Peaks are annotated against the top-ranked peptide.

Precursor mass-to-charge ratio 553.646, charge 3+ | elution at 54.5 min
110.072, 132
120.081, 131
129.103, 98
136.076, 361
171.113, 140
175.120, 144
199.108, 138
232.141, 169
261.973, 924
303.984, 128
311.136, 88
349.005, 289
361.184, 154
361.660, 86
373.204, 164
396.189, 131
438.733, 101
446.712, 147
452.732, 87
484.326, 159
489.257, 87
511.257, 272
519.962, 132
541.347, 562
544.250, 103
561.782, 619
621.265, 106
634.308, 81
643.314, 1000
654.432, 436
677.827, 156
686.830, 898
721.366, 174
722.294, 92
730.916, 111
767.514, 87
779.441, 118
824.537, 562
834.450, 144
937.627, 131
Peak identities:
imm(H) 110.072
a2+ 171.113
y1+ 175.120
b2+ 199.108
b6++ 361.660
b8++ 446.712
y4+ 484.326
y14+++ 519.962
y5+ 541.347
int(PEEQH) 621.265
y6+ 654.432
y13++ 730.916
y7+ 767.514
y14++ 779.441
y8+ 824.537
y9+ 937.627
ID: TPEEQHLGILGPVIR
ID confidence: near certain, 99%
PTMs: none; Chemical formula: C74H123N21O22; Monoisotopic mass: 1657.9152 Da; Intensity explained: 33%; Bonds covered: 9 of 14; From protein: ferroxidase (cp, Q7ZU12); Taxon: Danio rerio; Measured neutral mass: 1657.916 Da; Residues whose order the peaks leave open: E3-H6, P12-I14

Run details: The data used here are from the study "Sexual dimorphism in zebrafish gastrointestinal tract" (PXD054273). The sample was taken from Danio rerio. GI tract homogenized in 1% SDS with sonication; proteins run ~2 cm into 12% SDS-PAGE, in-gel reduction, alkylation and trypsin digestion; peptides extracted with formic acid/acetonitrile; label-free LC-MS/MS on Q Exactive HF. The sample: material: gastrointestinal tract. Cleaved with trypsin. MS/MS on Q Exactive HF, fragmentation by HCD.